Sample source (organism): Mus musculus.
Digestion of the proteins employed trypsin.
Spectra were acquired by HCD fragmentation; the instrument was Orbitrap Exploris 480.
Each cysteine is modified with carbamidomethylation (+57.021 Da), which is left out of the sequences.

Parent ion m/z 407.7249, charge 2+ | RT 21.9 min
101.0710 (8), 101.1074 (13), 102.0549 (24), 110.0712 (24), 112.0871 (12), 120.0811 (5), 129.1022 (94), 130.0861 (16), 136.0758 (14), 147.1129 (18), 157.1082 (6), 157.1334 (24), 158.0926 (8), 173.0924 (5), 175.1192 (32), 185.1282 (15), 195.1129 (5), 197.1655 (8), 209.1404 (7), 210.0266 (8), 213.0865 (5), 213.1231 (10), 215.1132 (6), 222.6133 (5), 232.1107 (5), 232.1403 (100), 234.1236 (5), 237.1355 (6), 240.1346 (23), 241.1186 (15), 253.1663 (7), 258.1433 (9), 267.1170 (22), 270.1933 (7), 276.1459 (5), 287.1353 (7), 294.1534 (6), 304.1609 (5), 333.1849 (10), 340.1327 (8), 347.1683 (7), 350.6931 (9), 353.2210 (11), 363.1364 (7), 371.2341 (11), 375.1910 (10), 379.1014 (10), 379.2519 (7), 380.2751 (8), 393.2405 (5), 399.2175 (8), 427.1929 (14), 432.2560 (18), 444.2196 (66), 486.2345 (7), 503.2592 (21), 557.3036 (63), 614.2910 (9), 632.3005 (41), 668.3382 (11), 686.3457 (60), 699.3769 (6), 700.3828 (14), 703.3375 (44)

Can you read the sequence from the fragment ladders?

Charge 2+ and m/z 407.7249 put the neutral mass of the precursor at 813.435 Da.

y ladder as read from the C-terminus, with water plus a proton (19.018) as the base:
y1 175.1192: +156.1014 = R
y2 232.1403: +57.0211 = G
y3 347.1683: +115.0280 = D
y4 444.2196: +97.0513 = P
y5 557.3036: +113.0840 = L/I
y6 686.3457: +129.0421 = E
From the last y ion up to MH+: 128.10 = K

The matched peptide reads KELPDGR and has a calculated mass of 813.434 Da. Caveat: nothing in these steps tells L from I.

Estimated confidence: 99%
Ions assigned: 175.12 is y1 | 232.14 is y2 | 347.17 is y3 | 444.22 is y4 | 222.61 is y4++ | 557.30 is y5 | 686.35 is y6 | 258.14 is b2 | 157.11 is y1-H2O | 158.09 is y1-NH3 | 215.11 is y2-NH3 | 427.19 is y4-NH3 | 668.34 is y6-H2O | 240.13 is b2-H2O | 241.12 is b2-NH3 | 353.22 is b3-H2O | 101.11 is a1 | 213.09 is int. PD | 102.05 is E immonium | 112.09 is R-NH3 immonium